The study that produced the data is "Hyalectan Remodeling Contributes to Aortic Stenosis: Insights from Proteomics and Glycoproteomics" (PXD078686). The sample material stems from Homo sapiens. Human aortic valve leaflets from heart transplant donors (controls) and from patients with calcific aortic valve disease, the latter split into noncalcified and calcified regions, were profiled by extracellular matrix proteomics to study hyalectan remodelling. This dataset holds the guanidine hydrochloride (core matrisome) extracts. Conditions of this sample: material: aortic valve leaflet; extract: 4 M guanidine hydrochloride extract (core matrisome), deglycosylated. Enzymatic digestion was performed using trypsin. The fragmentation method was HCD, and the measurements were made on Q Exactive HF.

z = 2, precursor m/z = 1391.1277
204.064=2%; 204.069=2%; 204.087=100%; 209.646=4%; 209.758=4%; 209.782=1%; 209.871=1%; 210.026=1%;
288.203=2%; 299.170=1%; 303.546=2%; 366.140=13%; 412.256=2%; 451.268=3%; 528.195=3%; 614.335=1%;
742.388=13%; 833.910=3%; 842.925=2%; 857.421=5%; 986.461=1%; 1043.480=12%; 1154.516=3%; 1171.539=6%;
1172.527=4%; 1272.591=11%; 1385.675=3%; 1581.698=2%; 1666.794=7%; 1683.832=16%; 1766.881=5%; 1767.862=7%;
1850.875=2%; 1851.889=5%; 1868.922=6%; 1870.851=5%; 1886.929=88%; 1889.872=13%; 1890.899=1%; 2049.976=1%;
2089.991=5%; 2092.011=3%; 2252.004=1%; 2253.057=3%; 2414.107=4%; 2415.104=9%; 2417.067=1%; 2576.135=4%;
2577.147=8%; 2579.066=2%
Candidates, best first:
  LAN[+1095.3966]LTQGEDQYYLR at M+2, 0.90
Chemical formula: C116H183N23O55; Theoretical neutral mass: 2778.2230 Da; Share of listed intensity explained: 77%; Bond coverage: 10 of 13; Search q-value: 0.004; Protein match: Clusterin (CLU, P10909); Position in protein: 372-385; Taxon: Homo sapiens; Observed mass: 2780.241 Da (M+2 peak); Residues whose order the peaks leave open: L1-N3, L13-R14
Fragment ions: y2 (288.20) | y3 (451.27) | y4 (614.34) | y5 (742.39) | y6 (857.42) | y7 (986.46) | y8 (1043.48) | y9 (1171.54) | y10 (1272.59) | y11 (1385.68) | b3 (299.17) | b4 (412.26) | y9-17 (1154.52) | HexNAc (204.09) | HexHexNAc (366.14) | Hex2HexNAc (528.20) | Y0 (1683.83) | Y1 (1886.93) | Y2 (2089.99) | Y4 (2414.11) | Y5 (2576.14) | Y4 isotope (2415.10) | Y5 isotope (2577.15)